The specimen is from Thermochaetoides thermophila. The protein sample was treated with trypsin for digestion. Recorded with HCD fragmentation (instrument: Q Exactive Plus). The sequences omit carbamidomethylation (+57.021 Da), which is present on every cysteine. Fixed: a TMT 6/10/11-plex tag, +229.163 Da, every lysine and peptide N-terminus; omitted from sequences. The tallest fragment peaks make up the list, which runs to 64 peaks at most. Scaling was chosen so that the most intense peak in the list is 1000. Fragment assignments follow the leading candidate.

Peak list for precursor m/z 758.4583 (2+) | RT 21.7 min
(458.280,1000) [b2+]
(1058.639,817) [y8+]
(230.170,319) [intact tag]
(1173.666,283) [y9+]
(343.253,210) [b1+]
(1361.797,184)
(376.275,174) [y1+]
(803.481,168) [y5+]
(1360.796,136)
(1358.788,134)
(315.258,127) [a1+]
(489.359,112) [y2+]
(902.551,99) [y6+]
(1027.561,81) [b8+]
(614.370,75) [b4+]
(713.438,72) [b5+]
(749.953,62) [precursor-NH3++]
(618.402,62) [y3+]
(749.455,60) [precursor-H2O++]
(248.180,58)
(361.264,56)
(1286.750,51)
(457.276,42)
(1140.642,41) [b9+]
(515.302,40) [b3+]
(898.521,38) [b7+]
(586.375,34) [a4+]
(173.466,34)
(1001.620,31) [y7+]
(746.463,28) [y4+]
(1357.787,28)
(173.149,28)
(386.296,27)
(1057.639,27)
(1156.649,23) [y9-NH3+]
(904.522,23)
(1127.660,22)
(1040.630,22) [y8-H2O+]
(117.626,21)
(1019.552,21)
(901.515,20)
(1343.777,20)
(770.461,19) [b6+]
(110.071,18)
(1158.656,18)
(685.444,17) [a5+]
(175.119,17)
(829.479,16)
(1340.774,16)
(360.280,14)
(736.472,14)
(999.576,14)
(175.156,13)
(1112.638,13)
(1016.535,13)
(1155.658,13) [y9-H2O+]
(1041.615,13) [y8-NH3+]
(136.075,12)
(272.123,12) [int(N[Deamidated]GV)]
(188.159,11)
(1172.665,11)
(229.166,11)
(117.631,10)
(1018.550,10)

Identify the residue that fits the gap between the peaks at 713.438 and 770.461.
They sit 57.023 apart, and that matches glycine (G) (residue mass 57.021).

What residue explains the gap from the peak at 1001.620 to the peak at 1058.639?
The gap equals 57.019 and corresponds to glycine (G), which has a residue mass of 57.021.

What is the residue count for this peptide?
Length: 10 residues.

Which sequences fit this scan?
IN[Deamidated]GVVGQELK, probability 99%

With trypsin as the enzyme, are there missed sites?
It has none.

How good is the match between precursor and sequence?
m/z calculated: 758.4610. Resulting error: -3.5 ppm.

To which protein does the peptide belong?
Large ribosomal subunit protein uL14m (CTHT_0021740, G0S3M0, Chaetomium thermophilum), residues 106 to 115.

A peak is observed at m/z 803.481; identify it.
m/z 803.481 is labelled y5+, which refers to the last 5 residues (GQELK), charge 1+.